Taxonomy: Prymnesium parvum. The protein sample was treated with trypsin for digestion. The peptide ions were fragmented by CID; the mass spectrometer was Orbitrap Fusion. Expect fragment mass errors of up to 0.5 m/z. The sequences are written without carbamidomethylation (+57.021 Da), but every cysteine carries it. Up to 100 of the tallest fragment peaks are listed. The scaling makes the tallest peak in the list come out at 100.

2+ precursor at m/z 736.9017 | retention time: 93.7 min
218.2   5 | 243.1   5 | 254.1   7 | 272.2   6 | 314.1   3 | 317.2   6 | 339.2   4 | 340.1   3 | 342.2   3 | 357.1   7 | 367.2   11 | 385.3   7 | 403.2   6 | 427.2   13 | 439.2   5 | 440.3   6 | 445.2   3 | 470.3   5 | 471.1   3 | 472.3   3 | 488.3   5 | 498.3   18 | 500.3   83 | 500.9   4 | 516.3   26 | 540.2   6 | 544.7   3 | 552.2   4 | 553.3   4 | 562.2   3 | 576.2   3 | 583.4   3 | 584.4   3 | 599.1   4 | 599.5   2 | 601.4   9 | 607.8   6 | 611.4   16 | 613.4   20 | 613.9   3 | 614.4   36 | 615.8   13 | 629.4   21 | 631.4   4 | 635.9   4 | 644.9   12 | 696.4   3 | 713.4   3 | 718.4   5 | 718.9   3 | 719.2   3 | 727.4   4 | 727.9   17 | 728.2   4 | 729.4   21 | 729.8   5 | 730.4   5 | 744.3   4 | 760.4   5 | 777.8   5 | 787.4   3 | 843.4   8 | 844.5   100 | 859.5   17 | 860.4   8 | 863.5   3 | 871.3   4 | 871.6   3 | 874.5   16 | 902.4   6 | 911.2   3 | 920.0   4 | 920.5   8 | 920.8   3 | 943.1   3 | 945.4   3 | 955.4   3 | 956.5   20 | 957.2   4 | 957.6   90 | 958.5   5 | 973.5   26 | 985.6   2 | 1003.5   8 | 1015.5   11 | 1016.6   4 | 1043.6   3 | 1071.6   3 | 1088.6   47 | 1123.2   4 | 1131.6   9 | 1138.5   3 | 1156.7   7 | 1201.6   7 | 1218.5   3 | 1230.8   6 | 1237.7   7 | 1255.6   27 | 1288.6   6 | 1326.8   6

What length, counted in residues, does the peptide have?
14 residues long.

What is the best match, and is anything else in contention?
{"LASLMLDDPSLVAK": "99%"}

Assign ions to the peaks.
218.2 -> y2, 254.1 -> b3-18, 272.2 -> b3, 317.2 -> y3, 367.2 -> b4-18, 385.3 -> b4, 488.3 -> a5, 498.3 -> b5-18, 500.3 -> y5-17, 516.3 -> b5, 601.4 -> a6 or y11^2, 611.4 -> b6-18, 614.4 -> y6, 629.4 -> b6, 644.9 -> y12^2, 727.9 -> p-18^2, 729.4 -> y7, 844.5 -> y8, 859.5 -> b8, 860.4 -> b8 isotope, 956.5 -> b9, 957.6 -> y9, 958.5 -> y9 isotope, 1015.5 -> a10, 1043.6 -> b10, 1071.6 -> y10-17, 1088.6 -> y10, 1156.7 -> b11, 1201.6 -> y11, 1237.7 -> b12-18, 1255.6 -> b12, 1288.6 -> y12, 1326.8 -> b13

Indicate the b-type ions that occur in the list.
b3, b4, b5, b6, b8, b9, b10, b11, b12 and b13.

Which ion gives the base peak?
The peak at m/z 844.5 is the ion y8, which here means the last 8 residues (DDPSLVAK), charge 1+.